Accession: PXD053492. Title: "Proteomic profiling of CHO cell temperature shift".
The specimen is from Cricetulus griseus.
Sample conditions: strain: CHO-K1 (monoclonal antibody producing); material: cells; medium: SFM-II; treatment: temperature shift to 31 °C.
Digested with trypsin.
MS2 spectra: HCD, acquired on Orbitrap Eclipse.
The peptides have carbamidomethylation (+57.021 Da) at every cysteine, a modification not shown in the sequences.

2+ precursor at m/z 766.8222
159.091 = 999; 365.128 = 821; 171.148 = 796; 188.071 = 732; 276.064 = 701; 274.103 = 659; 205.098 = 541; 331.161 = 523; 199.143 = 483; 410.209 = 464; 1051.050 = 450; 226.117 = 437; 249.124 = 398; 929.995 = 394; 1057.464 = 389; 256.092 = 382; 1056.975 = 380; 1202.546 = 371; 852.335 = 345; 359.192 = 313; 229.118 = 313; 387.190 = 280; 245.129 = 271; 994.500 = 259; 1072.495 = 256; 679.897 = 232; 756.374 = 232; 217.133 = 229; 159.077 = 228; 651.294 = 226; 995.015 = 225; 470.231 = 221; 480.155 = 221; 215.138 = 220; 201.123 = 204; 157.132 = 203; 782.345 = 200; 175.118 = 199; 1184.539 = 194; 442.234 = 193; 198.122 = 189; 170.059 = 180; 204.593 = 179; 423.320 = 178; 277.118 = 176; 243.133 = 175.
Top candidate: GTDIMYTGTIDCW, probability 0.99
Molecular formula: C66H97N15O23S2; Monoisotopic mass: 1531.6323 Da; Intensity explained: 29%; Bond coverage: 7 of 12; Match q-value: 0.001; Measured neutral mass: 1531.630 Da; Cleavage: one end was not made by the enzyme
Assigned peaks:
159.091 = 999 <W immonium>; 365.128 = 821 <y2+>; 171.148 = 796 <n/a>; 188.071 = 732 <n/a>; 276.064 = 701 <n/a>; 274.103 = 659 <b3+>; 205.098 = 541 <y1+>; 331.161 = 523 <n/a>; 199.143 = 483 <n/a>; 410.209 = 464 <n/a>; 1051.050 = 450 <n/a>; 226.117 = 437 <n/a>; 249.124 = 398 <n/a>; 929.995 = 394 <n/a>; 1057.464 = 389 <n/a>; 256.092 = 382 <b3-H2O+>; 1056.975 = 380 <n/a>; 1202.546 = 371 <n/a>; 852.335 = 345 <n/a>; 359.192 = 313 <a4+>; 229.118 = 313 <n/a>; 387.190 = 280 <b4+>; 245.129 = 271 <n/a>; 994.500 = 259 <n/a>; 1072.495 = 256 <n/a>; 679.897 = 232 <n/a>; 756.374 = 232 <n/a>; 217.133 = 229 <n/a>; 159.077 = 228 <b2+>; 651.294 = 226 <n/a>; 995.015 = 225 <n/a>; 470.231 = 221 <n/a>; 480.155 = 221 <y3+>; 215.138 = 220 <n/a>; 201.123 = 204 <n/a>; 157.132 = 203 <n/a>; 782.345 = 200 <b7+>; 175.118 = 199 <n/a>; 1184.539 = 194 <n/a>; 442.234 = 193 <n/a>; 198.122 = 189 <n/a>; 170.059 = 180 <n/a>; 204.593 = 179 <n/a>; 423.320 = 178 <n/a>; 277.118 = 176 <n/a>; 243.133 = 175 <n/a>.